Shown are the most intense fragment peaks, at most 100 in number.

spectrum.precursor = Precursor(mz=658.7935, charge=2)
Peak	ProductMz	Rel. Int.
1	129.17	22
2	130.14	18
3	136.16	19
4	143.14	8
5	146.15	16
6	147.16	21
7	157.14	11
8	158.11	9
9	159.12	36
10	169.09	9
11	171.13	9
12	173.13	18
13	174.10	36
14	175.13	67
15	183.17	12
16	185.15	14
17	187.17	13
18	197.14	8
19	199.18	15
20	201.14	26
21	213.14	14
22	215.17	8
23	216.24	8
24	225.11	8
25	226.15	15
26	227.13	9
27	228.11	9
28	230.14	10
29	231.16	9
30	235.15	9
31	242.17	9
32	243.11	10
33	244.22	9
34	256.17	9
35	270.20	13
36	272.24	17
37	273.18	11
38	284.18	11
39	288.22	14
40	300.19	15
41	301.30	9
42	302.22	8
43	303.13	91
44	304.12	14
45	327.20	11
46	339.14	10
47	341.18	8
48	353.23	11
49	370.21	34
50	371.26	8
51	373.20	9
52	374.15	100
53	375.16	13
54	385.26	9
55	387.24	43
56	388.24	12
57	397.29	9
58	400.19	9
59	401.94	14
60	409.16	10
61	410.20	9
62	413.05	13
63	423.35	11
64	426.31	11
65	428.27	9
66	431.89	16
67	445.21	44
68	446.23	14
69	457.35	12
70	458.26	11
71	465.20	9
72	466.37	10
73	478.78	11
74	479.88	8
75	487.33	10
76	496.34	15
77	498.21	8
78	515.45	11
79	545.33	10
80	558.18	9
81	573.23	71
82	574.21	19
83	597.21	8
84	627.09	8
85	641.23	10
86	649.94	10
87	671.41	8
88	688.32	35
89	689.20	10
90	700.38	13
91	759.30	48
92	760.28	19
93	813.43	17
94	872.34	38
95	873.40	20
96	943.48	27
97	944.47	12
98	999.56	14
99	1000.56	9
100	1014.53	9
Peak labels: a1 (146.15), y1-H2O (157.14), b1 (174.10), y1 (175.13), b2 (303.13), y3-NH3 (370.21), y3-NH3 13C (371.26), b3 (374.15), b3 13C (375.16), y3 (387.24), y3 13C (388.24), b4 (445.21), b4 13C (446.23), y4-H2O (498.21), y5 (573.23), y5 13C (574.21), prec-H2O^2+ (649.94), y6 (688.32), y6 13C (689.20), y7 (759.30), y7 13C (760.28), y8 (872.34), y8 13C (873.40), y9 (943.48), y9 13C (944.47), y10 (1014.53)
Candidate: [Acetyl]-MEAALADGEPDR
Est. probability: 99%
Other candidates: none
Modified residues: acetylation on the N-terminus
Theoretical neutral mass: 1315.5714 Da
Precursor error: +0.8 ppm
Order not fixed by the main ion series: G8-E9, P10-D11

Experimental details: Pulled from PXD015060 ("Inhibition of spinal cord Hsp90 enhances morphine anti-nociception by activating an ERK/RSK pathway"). The sample was sourced from Mus musculus. Acquired on Orbitrap Fusion Lumos. Fragments were measured at unit resolution, so match them within 0.5 m/z.